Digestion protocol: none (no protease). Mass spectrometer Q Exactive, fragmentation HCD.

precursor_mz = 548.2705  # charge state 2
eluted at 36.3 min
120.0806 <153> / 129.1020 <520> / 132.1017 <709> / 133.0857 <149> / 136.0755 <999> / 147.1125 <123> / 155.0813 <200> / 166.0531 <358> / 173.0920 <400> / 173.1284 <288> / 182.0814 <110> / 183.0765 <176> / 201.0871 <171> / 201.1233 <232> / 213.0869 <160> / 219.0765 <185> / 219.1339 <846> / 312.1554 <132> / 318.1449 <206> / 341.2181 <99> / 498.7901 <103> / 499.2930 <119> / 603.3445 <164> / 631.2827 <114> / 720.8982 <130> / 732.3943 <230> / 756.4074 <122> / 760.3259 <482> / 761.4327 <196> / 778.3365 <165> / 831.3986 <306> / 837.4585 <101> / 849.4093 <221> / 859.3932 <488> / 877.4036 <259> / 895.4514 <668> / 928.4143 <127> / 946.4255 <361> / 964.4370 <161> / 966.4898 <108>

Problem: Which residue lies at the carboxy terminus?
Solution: Leucine or isoleucine [L/I].

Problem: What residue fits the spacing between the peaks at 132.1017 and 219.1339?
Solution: That is a gap of 87.0322, so it matches serine (S) (residue mass 87.0320).

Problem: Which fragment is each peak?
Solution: 132.10 [y1] | 219.13 [y2] | 603.34 [y5] | 732.39 [y6] | 895.45 [y7] | 966.49 [y8] | 201.09 [b2] | 778.34 [b6] | 877.40 [b7] | 964.44 [b8] | 201.12 [y2-H2O] | 183.08 [b2-H2O] | 631.28 [b5-H2O] | 760.33 [b6-H2O] | 859.39 [b7-H2O] | 946.43 [b8-H2O] | 173.09 [a2] | 849.41 [a7] | 136.08 [immonium Y]

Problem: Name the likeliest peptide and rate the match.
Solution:
1) EAYEREVSL (almost certain, 99%)

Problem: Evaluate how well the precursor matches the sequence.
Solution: Theoretical m/z 548.2695; mass error +1.9 ppm.